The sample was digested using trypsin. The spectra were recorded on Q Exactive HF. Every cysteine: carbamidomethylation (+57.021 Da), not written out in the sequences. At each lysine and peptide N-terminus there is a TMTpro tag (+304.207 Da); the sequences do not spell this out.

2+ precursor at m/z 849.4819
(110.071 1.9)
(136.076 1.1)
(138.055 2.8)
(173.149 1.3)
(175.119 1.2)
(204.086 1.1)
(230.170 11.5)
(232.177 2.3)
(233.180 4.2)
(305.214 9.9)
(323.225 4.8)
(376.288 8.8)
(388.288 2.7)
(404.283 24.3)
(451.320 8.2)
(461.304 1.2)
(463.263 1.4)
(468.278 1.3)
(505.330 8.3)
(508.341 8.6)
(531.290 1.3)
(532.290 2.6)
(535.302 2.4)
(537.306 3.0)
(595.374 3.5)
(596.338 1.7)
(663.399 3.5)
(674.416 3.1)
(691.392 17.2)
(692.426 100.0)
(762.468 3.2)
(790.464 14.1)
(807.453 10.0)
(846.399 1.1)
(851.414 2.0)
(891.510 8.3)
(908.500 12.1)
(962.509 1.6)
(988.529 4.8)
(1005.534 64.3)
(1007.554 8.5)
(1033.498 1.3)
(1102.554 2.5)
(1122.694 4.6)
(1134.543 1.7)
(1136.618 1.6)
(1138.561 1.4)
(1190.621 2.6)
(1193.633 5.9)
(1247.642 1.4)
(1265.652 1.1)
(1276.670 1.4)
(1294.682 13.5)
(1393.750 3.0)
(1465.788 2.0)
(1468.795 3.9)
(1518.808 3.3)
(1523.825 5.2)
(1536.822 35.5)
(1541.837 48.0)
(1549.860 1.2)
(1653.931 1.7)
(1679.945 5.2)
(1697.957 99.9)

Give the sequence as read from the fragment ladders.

The precursor m/z of 849.4819 at charge 2+ translates to a neutral mass of 1696.949 Da.

y series | from C-terminus | start H2O + H+ (19.018):
y1 451.320: +432.302 = K(+304.21)
y2 508.341: +57.021 = G
y3 595.374: +87.033 = S
y4 692.426: +97.052 = P
y5 807.453: +115.027 = D
y6 908.500: +101.047 = T
y8 1136.618: +228.118 = maybe D + L/I, or E + V; order not shown
y9 1193.633: +57.015 = G
y10 1294.682: +101.049 = T
From the last y ion to the intact peptide (MH+): 403.27 = V with the terminal +304.21

For the b series, read from the N-terminus and start from a proton (1.007):
b1 404.283: +403.276 = V with the terminal +304.21
b2 505.330: +101.047 = T
b? 691.392: +186.062 = maybe W, or A + D, or E + G; order not shown
b? 790.464: +99.072 = V
b? 891.510: +101.046 = T
b? 1190.621: +299.111 = an unassigned stretch
b? 1247.642: +57.021 = G
From the last b ion up to MH+ less water: 432.30 = K(+304.21)

Joining the ladders at b 691.392 and y 1136.618: 129.05 = E

The peptide VTGEVTDPSGK is the match, with a theoretical mass of 1696.949 Da.

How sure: near certain
Labelled peaks:
- y4, 692.426
- precursor, 1697.957
- b1, 404.283
- b4, 691.392
- b5, 790.464
- y10, 1294.682
- y6, 908.500
- y5, 807.453
- cleaved tag, 305.214
- a1, 376.288
- y2, 508.341
- b2, 505.330
- b6, 891.510
- y1, 451.320
- y9, 1193.633
- b7-H2O, 988.529
- y3, 595.374
- a4, 663.399
- a5, 762.468
- y4-H2O, 674.416
- b9, 1190.621
- y8, 1136.618
- b10, 1247.642
- y10-H2O, 1276.670